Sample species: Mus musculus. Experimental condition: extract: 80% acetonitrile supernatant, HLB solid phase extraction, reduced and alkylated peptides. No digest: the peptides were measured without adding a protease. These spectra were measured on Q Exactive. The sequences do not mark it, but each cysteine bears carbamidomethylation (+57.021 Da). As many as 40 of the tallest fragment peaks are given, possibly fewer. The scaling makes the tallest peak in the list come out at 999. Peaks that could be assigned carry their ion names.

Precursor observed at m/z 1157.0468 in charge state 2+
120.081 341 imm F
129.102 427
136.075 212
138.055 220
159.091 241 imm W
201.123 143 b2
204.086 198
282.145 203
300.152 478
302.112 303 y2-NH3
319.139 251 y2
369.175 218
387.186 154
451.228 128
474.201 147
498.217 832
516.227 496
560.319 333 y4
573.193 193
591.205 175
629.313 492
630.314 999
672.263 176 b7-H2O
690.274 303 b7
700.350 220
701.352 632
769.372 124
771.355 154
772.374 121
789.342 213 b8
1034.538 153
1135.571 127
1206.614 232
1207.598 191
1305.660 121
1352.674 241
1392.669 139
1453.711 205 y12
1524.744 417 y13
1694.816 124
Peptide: VTDDGMAVATGSWDSFLKIWN
Probability: 0.90
Precursor error: +0.3 ppm
Explained intensity: 26%
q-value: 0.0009
Observed mass: 2312.079 Da
Residues the ladder does not order: V1-T2, D3-A7, T10-L17, K18-I19, W20-N21